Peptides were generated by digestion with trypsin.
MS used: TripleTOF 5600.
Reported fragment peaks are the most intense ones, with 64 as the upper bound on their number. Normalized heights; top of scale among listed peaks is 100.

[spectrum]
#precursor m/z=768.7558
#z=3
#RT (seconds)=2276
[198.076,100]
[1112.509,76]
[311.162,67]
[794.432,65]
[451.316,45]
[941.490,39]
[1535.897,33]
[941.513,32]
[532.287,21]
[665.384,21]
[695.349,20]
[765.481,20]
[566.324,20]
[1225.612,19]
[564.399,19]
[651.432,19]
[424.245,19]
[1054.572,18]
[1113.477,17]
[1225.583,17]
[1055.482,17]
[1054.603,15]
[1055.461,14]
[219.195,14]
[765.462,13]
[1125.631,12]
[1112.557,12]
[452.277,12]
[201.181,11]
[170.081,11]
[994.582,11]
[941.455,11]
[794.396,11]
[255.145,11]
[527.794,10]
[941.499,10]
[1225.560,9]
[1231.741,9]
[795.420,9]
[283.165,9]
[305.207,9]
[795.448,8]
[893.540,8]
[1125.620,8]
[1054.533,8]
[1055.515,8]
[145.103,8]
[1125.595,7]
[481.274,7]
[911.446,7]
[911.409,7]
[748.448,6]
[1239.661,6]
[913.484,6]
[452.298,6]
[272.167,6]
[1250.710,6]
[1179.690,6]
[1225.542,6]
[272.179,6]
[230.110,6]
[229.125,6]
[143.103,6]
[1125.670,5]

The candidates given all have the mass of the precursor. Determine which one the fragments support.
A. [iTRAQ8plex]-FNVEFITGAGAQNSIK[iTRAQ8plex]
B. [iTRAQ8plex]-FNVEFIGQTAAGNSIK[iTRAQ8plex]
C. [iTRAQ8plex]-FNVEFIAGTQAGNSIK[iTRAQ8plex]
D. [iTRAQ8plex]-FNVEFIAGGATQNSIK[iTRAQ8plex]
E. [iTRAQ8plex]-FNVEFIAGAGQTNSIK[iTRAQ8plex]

D, sequence [iTRAQ8plex]-FNVEFIAGGATQNSIK[iTRAQ8plex].

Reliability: 99%
Fragment ions: b4 = 794.432 | y1 = 451.316 | b3 = 665.384 | y4 = 765.481 | b2 = 566.324 | y2 = 564.399 | y3 = 651.432 | b6 = 1054.572 | b1 = 452.277 | y6 = 994.582 | b5 = 941.499 | y5 = 893.540 | b7 = 1125.620 | y4-NH3 = 748.448 | b9 = 1239.661 | y10 = 1250.710